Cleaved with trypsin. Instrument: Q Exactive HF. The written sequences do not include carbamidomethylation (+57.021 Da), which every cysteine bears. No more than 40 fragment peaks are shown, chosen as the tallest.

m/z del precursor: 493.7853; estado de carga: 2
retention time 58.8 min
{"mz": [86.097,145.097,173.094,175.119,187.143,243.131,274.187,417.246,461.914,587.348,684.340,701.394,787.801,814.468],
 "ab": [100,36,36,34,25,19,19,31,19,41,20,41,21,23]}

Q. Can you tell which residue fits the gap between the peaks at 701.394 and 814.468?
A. Taking the difference yields 113.074, in agreement with leucine or isoleucine (L/I), residue mass 113.084.

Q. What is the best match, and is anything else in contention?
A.
- ATLNGILER [firm]

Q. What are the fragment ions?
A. 86.097 = imm. L/I, 701.394 = y6, 587.348 = y5, 173.094 = b2, 145.097 = a2, 175.119 = y1, 417.246 = y3, 814.468 = y7

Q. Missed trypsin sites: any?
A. Missed cleavages: none.

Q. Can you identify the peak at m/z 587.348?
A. m/z 587.348 is assigned as y5, that is, the last 5 residues (GILER), charge 1+.

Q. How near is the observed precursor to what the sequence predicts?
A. Calculated m/z: 493.7851; error: +0.4 ppm.